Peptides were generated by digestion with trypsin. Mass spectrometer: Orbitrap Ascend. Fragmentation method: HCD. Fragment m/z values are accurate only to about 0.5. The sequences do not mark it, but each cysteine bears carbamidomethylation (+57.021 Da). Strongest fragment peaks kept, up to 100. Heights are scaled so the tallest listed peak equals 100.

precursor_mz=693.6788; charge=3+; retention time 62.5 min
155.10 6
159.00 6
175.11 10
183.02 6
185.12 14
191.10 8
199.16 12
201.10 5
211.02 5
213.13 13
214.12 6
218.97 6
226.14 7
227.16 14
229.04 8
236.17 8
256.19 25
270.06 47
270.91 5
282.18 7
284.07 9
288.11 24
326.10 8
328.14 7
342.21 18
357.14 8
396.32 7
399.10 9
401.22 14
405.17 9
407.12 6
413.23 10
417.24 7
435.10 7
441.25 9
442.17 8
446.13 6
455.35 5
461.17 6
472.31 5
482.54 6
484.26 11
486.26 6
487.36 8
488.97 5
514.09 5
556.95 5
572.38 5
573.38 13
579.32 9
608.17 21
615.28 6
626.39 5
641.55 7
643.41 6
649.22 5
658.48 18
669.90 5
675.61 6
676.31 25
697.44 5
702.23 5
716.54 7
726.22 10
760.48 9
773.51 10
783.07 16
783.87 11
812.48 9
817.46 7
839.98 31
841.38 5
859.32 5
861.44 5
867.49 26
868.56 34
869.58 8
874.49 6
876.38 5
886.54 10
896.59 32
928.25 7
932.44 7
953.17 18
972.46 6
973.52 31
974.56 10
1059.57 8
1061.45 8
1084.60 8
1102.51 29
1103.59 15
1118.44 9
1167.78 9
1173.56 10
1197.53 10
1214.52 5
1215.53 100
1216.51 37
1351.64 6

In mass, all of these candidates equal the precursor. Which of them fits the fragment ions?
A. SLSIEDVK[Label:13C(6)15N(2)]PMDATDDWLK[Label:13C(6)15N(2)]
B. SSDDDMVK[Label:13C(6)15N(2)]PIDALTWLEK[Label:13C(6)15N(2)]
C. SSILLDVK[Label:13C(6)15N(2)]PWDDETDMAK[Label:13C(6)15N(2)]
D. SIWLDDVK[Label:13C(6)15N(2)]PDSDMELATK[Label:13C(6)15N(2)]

Pick C, SSILLDVK[Label:13C(6)15N(2)]PWDDETDMAK[Label:13C(6)15N(2)]. Ion matches (b and y): 11 for A, 12 for B, 24 for C and 5 for D.

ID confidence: 99%
Peak labels:
y1+	155.10
Imm-W	159.00
b2+	175.11
y2+	226.14
b3-H2O+	270.06
b3+	288.11
y3+	357.14
b4+	401.22
y12+++	484.26
y5+	573.38
y10++	608.17
y11++	676.31
y6+	702.23
y12++	726.22
y7+	817.46
y14++	839.98
y15++	896.59
y8+	932.44
y16++	953.17
y9+	1118.44
y10-H2O+	1197.53
y10+	1215.53
y10+ iso1	1216.51
y11+	1351.64